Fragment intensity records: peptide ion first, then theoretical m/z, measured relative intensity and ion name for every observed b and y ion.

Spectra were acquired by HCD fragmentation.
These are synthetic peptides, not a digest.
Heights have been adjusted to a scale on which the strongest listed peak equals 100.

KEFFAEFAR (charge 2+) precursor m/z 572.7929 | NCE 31
175.12 20 y1
246.16 3 y2
258.14 11 b2
393.22 11 y3
405.21 9 b3
522.27 11 y4
552.28 4 b4
593.30 35 y5
623.32 2 b5
740.37 42 y6
752.36 2 b6
887.44 100 y7
970.47 2 b8
1016.48 69 y8

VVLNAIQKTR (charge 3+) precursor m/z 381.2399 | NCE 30
175.12 13 y1
199.14 25 b2
276.17 17 y2
323.21 9 y5++
358.72 28 y6++
404.26 30 y3
415.75 58 y7++
472.29 100 y8++
521.82 17 y9++
532.32 78 y4
645.40 55 y5
716.44 77 y6
830.48 72 y7
943.57 7 y8

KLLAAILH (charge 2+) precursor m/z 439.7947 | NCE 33
156.08 5 y1
242.19 9 b2
269.16 100 y2
355.27 5 b3
382.24 15 y3
426.31 3 b4
453.28 11 y4
497.34 8 b5
524.32 30 y5
610.43 25 b6
637.40 50 y6
750.49 23 y7

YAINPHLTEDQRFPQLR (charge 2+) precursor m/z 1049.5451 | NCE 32
175.12 43 y1
235.11 21 b2
348.19 7 b3
513.31 29 y4
660.38 21 y5
696.35 14 b6
809.43 14 b7
818.93 64 y13++
875.95 14 y14++
944.54 100 y7
1039.52 14 b9
1059.57 14 y8
1154.55 64 b10

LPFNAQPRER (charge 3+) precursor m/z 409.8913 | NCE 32
175.12 13 y1
211.14 2 b2
279.16 2 y4++
304.16 2 y2
343.19 1 y5++
378.71 7 y6++
435.73 41 y7++
509.26 100 y8++
557.32 6 y4
557.79 42 y9++
685.37 2 y5
756.41 2 y6
870.45 2 y7

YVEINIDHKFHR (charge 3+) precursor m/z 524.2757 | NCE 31
175.12 9 y1
263.14 18 b2
312.18 5 y2
362.70 13 y5++
392.18 4 b3
420.22 3 y6++
459.25 9 y3
476.76 4 y7++
533.78 18 y8++
587.34 6 y4
590.32 22 y9++
630.32 5 b10++
654.84 100 y10++
704.38 24 y11++
724.40 12 y5
839.43 10 y6
952.51 3 y7
1066.55 4 y8

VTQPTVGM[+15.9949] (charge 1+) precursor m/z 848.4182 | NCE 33
166.05 10 y1
201.12 5 b2
223.07 23 y2
322.14 23 y3
329.18 9 b3
423.19 5 y4
426.23 3 b4
520.24 100 y5
527.28 4 b5
626.35 4 b6
648.30 3 y6
683.37 2 b7

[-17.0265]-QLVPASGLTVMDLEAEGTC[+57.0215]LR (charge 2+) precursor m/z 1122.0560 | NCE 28
175.12 7 y1
288.20 5 y2
421.24 16 b4
448.23 12 y3
492.28 24 b5
549.28 5 y4
579.31 7 b6
606.30 41 y5
636.34 7 b7
735.35 14 y6
749.42 7 b8
806.38 31 y7
935.43 25 y8
960.46 100 y18++
1010.00 5 y19++
1048.51 21 y9
1163.54 29 y10
1294.58 75 y11
1393.65 26 y12
1494.69 42 y13
1607.78 6 y14
1664.80 13 y15
1751.83 10 y16

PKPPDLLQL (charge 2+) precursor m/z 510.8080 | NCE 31
132.10 28 y1
226.15 58 b2
260.16 31 y2
324.69 16 b6++
373.24 5 y3
381.23 7 b7++
445.26 12 b8++
535.29 10 b5
648.37 58 b6
698.41 7 y6
761.46 69 b7
795.46 100 y7
889.51 24 b8
923.56 10 y8